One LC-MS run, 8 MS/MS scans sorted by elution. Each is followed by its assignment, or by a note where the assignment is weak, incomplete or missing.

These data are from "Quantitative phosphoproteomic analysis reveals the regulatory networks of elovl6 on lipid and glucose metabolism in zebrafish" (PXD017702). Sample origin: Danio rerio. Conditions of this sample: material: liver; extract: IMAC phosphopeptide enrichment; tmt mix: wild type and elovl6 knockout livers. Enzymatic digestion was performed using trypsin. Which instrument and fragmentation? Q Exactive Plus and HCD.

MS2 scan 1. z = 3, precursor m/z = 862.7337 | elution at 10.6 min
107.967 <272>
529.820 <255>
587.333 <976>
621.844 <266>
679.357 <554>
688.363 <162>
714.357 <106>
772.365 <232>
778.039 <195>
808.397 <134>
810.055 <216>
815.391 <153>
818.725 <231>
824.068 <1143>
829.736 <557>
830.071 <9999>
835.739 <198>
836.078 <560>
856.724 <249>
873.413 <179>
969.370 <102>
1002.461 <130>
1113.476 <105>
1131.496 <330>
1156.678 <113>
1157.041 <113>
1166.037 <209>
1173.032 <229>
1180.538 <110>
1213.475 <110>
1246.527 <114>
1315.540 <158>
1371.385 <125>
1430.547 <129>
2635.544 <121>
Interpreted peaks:
772.365	y7
873.413	y8 +T
1002.461	y9 +E
1131.496	y10 +E
1246.527	y11 +D
529.820	b5^2+
587.333	b6^2+ +D
1113.476	y10-H2O
1315.540	y12-H3PO4
621.844	b7-H3PO4^2+
679.357	b8-H3PO4^2+
808.397	b10-H3PO4^2+
830.071	parent-H3PO4^3+
856.724	parent-H2O^3+
Putative peptide: (tmt)-GRK(tmt)EEDS(ph)DEETTHSSQGR, highly likely
Protein match: E3 UFM1-protein ligase 1 (ufl1, Q6PGY6)

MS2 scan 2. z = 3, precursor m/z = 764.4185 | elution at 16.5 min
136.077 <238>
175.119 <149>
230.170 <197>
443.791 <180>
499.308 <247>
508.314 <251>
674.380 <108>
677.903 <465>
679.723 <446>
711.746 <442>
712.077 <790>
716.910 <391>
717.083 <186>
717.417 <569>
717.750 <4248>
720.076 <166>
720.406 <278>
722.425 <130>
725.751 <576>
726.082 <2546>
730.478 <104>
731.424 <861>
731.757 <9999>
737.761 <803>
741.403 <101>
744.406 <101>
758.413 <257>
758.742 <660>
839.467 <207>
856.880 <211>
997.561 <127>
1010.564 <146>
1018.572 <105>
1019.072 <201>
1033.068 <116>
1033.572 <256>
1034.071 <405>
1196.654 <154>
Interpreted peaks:
175.119	y1 +R
730.478	y4 +PTK(tmt)
443.791	y5^2+ +R
508.314	y6^2+ +E
677.903	y9^2+ +PLE
499.308	y6-H2O^2+
731.757	parent-H3PO4^3+
758.413	parent-H2O^3+
758.742	parent-NH3^3+
230.170	whole tag
Putative peptide: (tmt)-AANQRS(ph)PLEERPTK(tmt)R, highly likely
Protein match: Pre-mRNA-splicing factor CWC22 homolog (cwc22, Q08C72)

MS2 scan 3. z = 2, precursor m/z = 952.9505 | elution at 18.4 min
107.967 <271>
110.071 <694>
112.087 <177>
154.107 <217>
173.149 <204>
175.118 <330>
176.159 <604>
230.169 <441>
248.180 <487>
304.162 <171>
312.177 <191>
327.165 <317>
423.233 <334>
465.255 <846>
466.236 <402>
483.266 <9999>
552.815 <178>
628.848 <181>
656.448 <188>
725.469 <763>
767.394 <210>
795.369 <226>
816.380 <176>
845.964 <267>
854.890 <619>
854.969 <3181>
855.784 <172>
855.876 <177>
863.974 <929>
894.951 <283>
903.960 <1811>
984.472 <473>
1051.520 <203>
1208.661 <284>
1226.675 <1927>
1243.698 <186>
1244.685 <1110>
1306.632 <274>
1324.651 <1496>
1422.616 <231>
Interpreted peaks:
175.118	y1 +R
483.266	y5
984.472	y10
1422.616	b8
466.236	y5-NH3
656.448	b2-H3PO4
1324.651	b8-H3PO4
903.960	parent-H3PO4^2+
112.087	imm. R-NH3
230.169	whole tag
Putative peptide: (tmt)-S(ph)K(tmt)S(ph)PTSTDPPGGR, highly likely
Protein match: Serine/arginine repetitive matrix 2 (srrm2, F1QLP6)

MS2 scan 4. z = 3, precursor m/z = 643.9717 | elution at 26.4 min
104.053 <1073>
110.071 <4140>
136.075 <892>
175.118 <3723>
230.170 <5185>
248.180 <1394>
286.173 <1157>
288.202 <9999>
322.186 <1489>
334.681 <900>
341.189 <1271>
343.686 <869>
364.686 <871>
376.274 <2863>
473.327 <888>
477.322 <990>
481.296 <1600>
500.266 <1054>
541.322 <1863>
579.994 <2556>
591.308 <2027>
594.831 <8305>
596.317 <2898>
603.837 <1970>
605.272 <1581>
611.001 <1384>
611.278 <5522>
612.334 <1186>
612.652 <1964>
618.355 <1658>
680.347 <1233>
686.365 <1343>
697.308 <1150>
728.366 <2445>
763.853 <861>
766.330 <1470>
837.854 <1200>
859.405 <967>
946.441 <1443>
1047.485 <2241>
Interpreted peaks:
175.118	y1 +R
288.202	y2 +L
591.308	y5 +STD
728.366	y6 +H
364.686	y6^2+
859.405	y7 +M
946.441	y8 +S
1047.485	y9 +T
697.308	b5
500.266	b4-H3PO4
686.365	b6-H3PO4
766.330	b6-H2O
286.173	internal-VSV
104.053	imm. M
110.071	imm. H
230.170	whole tag
Putative peptide: (tmt)-S(ph)GSGVSVTSMHSTDLR, about even; alternatively (tmt)-SGS(ph)GVSVTSMHSTDLR, about even
Protein match: Intersectin-1 (itsn1, A0A8M2BIP7)

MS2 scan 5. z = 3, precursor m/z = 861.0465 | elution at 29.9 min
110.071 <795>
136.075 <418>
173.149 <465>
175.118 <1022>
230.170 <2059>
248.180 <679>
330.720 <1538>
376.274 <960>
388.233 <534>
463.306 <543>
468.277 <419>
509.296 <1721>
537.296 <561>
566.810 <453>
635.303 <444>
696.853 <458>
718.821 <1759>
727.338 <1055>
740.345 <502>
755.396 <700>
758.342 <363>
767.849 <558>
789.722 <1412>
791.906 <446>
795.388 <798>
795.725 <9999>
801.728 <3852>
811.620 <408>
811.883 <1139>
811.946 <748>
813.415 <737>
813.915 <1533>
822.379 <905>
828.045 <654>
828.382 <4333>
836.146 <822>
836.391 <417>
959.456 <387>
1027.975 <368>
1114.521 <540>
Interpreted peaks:
175.118	y1 +R
330.720	y3^2+ +QK(tmt)
388.233	y4^2+ +D
509.296	y6^2+ +LE
566.810	y7^2+ +D
696.853	y9^2+ +ME
468.277	b2 +(tmt)-TH
537.296	b3-H3PO4
828.382	parent-H3PO4^3+
110.071	imm. H
230.170	whole tag
Putative peptide: (tmt)-THS(ph)LC(cam)NS(ph)MEDLEDQK(tmt)R, highly likely; alternatively (tmt)-T(ph)HSLC(cam)NS(ph)MEDLEDQK(tmt)R, less likely
Protein match: Kazrin, periplakin interacting protein b isoform X1 (kaznb, A0A8M6Z133)

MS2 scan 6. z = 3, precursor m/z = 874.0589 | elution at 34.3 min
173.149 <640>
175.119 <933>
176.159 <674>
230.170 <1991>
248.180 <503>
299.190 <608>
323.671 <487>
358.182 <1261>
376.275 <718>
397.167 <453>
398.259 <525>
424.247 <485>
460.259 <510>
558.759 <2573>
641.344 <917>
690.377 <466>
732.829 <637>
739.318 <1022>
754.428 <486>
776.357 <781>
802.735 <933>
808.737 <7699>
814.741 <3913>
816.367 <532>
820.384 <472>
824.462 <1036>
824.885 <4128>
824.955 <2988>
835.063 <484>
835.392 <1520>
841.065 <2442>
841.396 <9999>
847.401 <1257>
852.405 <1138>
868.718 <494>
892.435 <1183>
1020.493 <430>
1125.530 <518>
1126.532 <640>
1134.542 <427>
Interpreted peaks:
175.119	y1 +R
323.671	y5^2+
397.167	b1 +(tmt)-S(ph)
739.318	b4 +VQD
852.405	b5 +L
1020.493	b7 +PA
358.182	y3-H2O
558.759	y10-H3PO4^2+
892.435	y17-H3PO4^2+
398.259	b2-H3PO4
641.344	b4-H3PO4
754.428	b5-H3PO4
841.396	parent-H3PO4^3+
230.170	whole tag
Putative peptide: (tmt)-S(ph)VQDLPAIGTDASQDS(ph)RNNSR, more likely than not; alternatively (tmt)-S(ph)VQDLPAIGTDASQDSRNNS(ph)R, less likely
Protein match: Mitogen-activated protein kinase kinase kinase 7 (map3k7, A0A8M3AT57)

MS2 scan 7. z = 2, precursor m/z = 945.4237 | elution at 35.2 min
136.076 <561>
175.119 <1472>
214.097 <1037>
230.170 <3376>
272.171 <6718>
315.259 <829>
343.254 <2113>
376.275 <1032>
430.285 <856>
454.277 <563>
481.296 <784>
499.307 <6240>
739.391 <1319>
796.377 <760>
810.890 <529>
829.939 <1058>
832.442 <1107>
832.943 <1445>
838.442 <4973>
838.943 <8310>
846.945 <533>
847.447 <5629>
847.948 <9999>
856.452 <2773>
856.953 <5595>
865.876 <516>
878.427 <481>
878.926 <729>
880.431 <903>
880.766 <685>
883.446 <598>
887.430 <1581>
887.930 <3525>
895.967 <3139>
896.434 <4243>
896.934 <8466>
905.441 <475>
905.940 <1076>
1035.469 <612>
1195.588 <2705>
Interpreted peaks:
175.119	y1 +R
272.171	y2 +P
343.254	b1 +(tmt)-L
430.285	b2 +S
454.277	y4-H3PO4
739.391	y7-H3PO4
883.446	y9-H3PO4
1195.588	y12-H3PO4
499.307	b3-H3PO4
1035.469	b8-H2O
315.259	a1
896.434	parent-H3PO4^2+
230.170	whole tag
896.934	parent-H3PO4^2+ isotope
Putative peptide: (tmt)-LSS(ph)PSQGSPGMLS(ph)PR, highly likely
Protein match: Nuclear receptor coactivator 2 (ncoa2, Q98TW1)

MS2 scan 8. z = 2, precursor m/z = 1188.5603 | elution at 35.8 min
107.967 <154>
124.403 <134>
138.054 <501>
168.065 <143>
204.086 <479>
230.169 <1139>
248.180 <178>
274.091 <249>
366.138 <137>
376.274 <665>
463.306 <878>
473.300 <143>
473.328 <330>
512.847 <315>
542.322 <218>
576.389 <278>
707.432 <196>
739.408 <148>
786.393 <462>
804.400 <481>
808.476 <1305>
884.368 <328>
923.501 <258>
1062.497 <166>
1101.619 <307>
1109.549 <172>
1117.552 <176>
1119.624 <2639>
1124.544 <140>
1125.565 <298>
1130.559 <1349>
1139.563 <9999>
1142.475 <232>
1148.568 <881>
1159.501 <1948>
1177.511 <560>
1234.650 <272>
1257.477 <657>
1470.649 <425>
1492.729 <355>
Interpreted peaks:
376.274	y1 +K(tmt)
463.306	y2 +S
576.389	y3 +I
707.432	y4 +M
808.476	y5 +T
923.501	y6 +D
1119.624	y8 +PV
1234.650	y9 +D
1492.729	y11 +EE
473.300	b2 +(tmt)-SR
884.368	b5 +S(ph)ED
1257.477	b8 +EED
1101.619	y8-H2O
542.322	b3-H3PO4
786.393	b5-H3PO4
1159.501	b8-H3PO4
1470.649	b11-H3PO4
1139.563	parent-H3PO4^2+
230.169	whole tag
Putative peptide: (tmt)-SRS(ph)EDEEDPVDTMISK(tmt), highly likely; alternatively (tmt)-S(ph)RSEDEEDPVDTMISK(tmt), less likely
Protein match: Cytochrome c oxidase assembly factor 4 homolog, mitochondrial (coa4, E7F2T5)